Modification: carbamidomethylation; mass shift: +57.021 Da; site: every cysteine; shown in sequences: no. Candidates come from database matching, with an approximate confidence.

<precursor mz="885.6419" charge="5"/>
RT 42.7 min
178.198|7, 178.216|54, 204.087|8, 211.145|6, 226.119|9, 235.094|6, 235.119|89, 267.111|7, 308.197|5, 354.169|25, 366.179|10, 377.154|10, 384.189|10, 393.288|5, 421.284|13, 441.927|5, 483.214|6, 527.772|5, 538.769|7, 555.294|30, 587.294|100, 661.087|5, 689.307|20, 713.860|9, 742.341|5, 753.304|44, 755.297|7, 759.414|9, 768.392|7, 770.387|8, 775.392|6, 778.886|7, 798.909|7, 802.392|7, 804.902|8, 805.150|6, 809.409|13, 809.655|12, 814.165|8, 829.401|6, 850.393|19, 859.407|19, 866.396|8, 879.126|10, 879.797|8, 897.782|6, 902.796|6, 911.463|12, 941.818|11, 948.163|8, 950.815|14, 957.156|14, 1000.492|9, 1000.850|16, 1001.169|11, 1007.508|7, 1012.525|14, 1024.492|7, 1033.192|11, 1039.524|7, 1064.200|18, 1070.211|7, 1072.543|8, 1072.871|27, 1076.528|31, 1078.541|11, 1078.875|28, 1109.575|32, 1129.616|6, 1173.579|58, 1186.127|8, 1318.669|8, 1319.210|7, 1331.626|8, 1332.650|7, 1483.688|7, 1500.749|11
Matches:
- HPHEPHEHGRPPPPDKRDHLHGPPLPQGTPPLLPM[+15.9949]SCSR (about even)
Assigned peaks: {"y6+": 753.30, "y6++": 377.15, "y7+": 866.40, "y9+": 1076.53, "y9++": 538.77, "y10+": 1173.58, "y10++": 587.29, "y14++": 778.89, "b2+": 235.12, "b15++": 859.41, "y6-CH4SO+": 689.31, "y7-CH4SO+": 802.39, "y9-CH4SO+": 1012.53, "y10-CH4SO+": 1109.58, "y10-CH4SO++": 555.29, "b3-H2O+": 354.17, "b4-H2O+": 483.21, "b15-H2O++": 850.39, "internal PPL": 308.20, "internal DHL": 366.18, "internal PQGT": 384.19, "internal PPLL": 421.28}

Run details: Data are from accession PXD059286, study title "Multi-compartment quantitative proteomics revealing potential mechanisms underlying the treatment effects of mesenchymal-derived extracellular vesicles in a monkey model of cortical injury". Biological source: Macaca mulatta. Conditions of this sample: material: depleted plasma; health: cortical injury of primary motor cortex; time: 14 days after injury (before second infusion). Peptides were generated by digestion with trypsin. MS instrument: Orbitrap Fusion Lumos | fragmentation: HCD.